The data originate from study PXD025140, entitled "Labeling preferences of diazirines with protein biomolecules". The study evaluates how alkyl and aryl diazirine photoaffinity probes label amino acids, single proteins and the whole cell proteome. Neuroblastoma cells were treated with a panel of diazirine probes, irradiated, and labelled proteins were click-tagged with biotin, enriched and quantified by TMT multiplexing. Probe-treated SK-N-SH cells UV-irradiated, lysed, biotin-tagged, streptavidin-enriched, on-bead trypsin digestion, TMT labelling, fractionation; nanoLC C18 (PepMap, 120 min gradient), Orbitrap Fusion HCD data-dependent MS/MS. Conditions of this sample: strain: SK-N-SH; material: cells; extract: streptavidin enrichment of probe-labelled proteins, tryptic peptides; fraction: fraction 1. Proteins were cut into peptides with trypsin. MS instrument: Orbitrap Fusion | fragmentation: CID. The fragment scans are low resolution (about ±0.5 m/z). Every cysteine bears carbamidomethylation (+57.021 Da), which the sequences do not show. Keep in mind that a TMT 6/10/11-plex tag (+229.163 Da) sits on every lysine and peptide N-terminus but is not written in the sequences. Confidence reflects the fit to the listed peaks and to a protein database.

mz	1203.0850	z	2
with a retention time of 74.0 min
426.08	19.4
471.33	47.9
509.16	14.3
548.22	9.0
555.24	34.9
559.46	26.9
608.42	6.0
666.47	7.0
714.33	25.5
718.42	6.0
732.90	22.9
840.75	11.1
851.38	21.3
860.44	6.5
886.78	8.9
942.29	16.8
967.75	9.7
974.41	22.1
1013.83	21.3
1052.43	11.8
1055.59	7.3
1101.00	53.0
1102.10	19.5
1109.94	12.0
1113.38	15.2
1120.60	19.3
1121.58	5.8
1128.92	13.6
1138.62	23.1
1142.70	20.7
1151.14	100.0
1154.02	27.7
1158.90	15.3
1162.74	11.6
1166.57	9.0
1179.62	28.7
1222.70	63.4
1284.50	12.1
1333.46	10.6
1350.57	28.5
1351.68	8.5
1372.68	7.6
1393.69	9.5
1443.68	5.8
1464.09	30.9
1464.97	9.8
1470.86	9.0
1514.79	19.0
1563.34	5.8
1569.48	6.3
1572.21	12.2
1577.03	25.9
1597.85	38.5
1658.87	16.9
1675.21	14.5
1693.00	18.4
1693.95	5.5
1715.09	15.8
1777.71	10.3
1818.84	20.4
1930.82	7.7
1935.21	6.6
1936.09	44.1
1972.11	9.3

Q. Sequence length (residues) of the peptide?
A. A total of 18 residues.

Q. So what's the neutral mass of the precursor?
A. It comes to 2404.155 Da, via (m/z − 1.00728) × 2.

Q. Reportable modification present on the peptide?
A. Modifications to report: none.

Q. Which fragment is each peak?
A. y4 471.33 | y9 1055.59 | y11 1284.50 | y13 1577.03 | y15 1818.84 | b8 1222.70 | b9 1350.57 | b10 1464.09 | b12 1693.00 | b14 1935.21 | b16 2+ 1101.00 | y10-NH3 1166.57 | y16-NH3 1930.82 | a3 559.46 | b6-H2O or y16 2+ 974.41 | b9 M+1 1351.68 | b10 M+1 1464.97 | b12 M+1 1693.95

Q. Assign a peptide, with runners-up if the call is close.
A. DIENQYETQITQIEHEVS
Estimated probability: 0.99
Alternative assignments: none

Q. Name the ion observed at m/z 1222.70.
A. The peak at m/z 1222.70 comes from b8, that is, the first 8 residues (DIENQYET), charge 1+.